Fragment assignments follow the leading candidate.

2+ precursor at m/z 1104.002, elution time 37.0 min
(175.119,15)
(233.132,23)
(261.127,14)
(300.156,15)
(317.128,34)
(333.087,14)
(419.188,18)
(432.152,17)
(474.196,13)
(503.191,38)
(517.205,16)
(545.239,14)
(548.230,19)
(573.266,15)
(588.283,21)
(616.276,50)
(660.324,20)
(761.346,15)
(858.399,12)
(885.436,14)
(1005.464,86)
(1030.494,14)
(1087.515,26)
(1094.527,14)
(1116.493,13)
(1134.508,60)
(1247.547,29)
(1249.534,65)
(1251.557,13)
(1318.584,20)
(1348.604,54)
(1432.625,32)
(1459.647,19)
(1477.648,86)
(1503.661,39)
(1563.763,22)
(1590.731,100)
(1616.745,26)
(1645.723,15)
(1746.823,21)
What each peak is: 175.119 (y(1)); 660.324 (y(5)); 1030.494 (y(8)); 1087.515 (y(9)); 1247.547 (y(10)); 1318.584 (y(11)); 1432.625 (y(12)); 1503.661 (y(13)); 1616.745 (y(14)); 474.196 (b(5)-H2O); 573.266 (b(6)-H2O)
Match: EFGGTVLANAC(+57.02)GPC(+57.02)IGQWNR
Chance of being right: 90%
Next best: none
Share of listed intensity explained: 22%; Cleavages seen: 9 of 19; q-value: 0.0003; Measured neutral mass: 2205.989 Da; Residues whose order the peaks leave open: E1-V6, P13-I15, G16-N19
Looks chimeric with: IADC(+57.02)GVIEVDEPFNVERED [z=2] - 300.156 (b(3)); 419.188 (y(3)); 548.230 (y(4)); 616.276 (b(6)); 761.346 (y(6)); 1005.464 (y(8)); 1134.508 (y(9)); 1249.534 (y(10)); 1348.604 (y(11)); 1477.648 (y(12)); 1590.731 (y(13)); 1746.823 (y(15))

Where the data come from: Species sampled: Pocillopora acuta. Sample details: material: whole larvae (pool of 10); time: stage 4 settler. Protein digestion was performed with trypsin. Fragmentation: HCD; instrument: Q Exactive HF.